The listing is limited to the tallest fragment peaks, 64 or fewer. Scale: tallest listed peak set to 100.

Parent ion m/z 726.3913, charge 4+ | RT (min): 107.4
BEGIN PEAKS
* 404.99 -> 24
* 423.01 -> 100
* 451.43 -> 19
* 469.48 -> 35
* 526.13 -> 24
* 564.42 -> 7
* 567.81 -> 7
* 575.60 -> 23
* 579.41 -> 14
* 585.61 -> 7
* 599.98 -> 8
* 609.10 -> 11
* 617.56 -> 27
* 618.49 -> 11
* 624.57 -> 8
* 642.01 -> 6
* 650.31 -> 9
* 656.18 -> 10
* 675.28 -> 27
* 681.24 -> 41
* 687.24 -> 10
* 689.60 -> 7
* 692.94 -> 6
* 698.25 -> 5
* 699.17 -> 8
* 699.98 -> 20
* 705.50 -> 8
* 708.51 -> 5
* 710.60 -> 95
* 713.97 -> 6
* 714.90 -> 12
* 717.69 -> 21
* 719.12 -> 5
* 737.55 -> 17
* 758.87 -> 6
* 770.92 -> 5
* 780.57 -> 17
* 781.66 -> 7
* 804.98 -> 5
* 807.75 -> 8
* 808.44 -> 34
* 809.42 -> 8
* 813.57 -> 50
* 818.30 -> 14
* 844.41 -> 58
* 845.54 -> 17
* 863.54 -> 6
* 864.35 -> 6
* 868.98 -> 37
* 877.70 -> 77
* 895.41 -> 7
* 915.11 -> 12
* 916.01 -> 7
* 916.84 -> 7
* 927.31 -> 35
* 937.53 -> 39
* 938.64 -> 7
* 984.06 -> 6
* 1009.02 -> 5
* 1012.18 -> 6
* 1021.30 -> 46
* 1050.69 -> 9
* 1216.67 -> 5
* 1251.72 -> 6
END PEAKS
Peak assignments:
* 404.99 = b5²⁺
* 451.43 = y1
* 469.48 = b6²⁺
* 564.42 = y2
* 575.60 = b8²⁺
* 624.57 = b3
* 650.31 = y8²⁺ or y13-H2O³⁺
* 656.18 = y13³⁺
* 699.17 = y14³⁺
* 737.55 = b4
* 780.57 = a5 or b17³⁺
* 808.44 = b5
* 809.42 = b5 isotope
* 813.57 = y10²⁺
* 877.70 = y11²⁺
* 927.31 = y12²⁺
* 937.53 = b6
* 938.64 = b6 isotope
* 1009.02 = b14²⁺
* 1050.69 = b7
Top candidate: (tmtpro)-FATLAELVQYYM(ox)EHHGQLK(tmtpro) (confidence 99%)
Chemical formula: C121[13C]14H206N28[15N]4O36S | Theoretical neutral mass: 2901.5344 Da | Backbone bonds with an ion: 10 of 18 | Protein: Tyrosine-protein phosphatase non-receptor type 11 (PTPN11, Q06124) | Position in protein: 71-89 | Neutral mass: 2901.536 Da | Stretches of unproven order: F1-T3, Y10-H14, H15-Q17

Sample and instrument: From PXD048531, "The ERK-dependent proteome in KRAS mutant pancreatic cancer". The sample is from Homo sapiens. Sample conditions: material: cultured cells; health: pancreatic ductal adenocarcinoma (KRAS mutant); extract: total peptides (global proteome); multiplexed conditions: SCH772984 1 uM vs vehicle (DMSO), 1 h and 24 h; fraction: 8. Digestion enzyme: trypsin. Mass spectrometer Orbitrap Fusion Lumos, fragmentation CID. Fragment tolerance: 0.5 m/z.